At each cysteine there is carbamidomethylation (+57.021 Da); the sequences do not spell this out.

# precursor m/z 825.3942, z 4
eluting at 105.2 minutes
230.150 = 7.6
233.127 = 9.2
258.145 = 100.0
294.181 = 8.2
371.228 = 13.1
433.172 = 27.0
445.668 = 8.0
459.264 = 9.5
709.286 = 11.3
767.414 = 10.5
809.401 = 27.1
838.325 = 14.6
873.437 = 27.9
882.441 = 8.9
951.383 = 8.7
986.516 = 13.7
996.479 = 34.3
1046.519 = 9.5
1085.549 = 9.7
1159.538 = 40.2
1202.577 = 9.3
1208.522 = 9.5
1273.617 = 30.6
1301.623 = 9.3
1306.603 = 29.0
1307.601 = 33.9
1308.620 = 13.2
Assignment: SGLLPYGDFEEVGETSPTLFYNDANQHVAK
Assignment confidence: 90%
Competing matches: none found
Calculated mass: 3297.5466 Da; Intensity explained: 64%; Taxon: Streptococcus mutans; Neutral mass: 3297.548 Da
Ions assigned:
230.150 = 7.6 a3
233.127 = 9.2 unknown
258.145 = 100.0 b3
294.181 = 8.2 unknown
371.228 = 13.1 b4
433.172 = 27.0 internal PYGD
445.668 = 8.0 unknown
459.264 = 9.5 unknown
709.286 = 11.3 unknown
767.414 = 10.5 y7
809.401 = 27.1 y14++
838.325 = 14.6 unknown
873.437 = 27.9 unknown
882.441 = 8.9 y8
951.383 = 8.7 unknown
986.516 = 13.7 unknown
996.479 = 34.3 y9
1046.519 = 9.5 unknown
1085.549 = 9.7 unknown
1159.538 = 40.2 y10
1202.577 = 9.3 unknown
1208.522 = 9.5 b11
1273.617 = 30.6 unknown
1301.623 = 9.3 unknown
1306.603 = 29.0 y11
1307.601 = 33.9 b12
1308.620 = 13.2 unknown

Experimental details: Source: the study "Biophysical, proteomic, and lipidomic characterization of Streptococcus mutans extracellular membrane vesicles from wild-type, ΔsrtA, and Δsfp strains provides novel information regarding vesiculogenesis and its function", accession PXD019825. Sampled organism(s): Streptococcus mutans serotype C. Sample details: material: cytoplasmic membrane; medium: Terleckyj defined medium; genotype: sfp deletion. Peptides were generated by digestion with trypsin. Analysis was carried out on Q Exactive HF.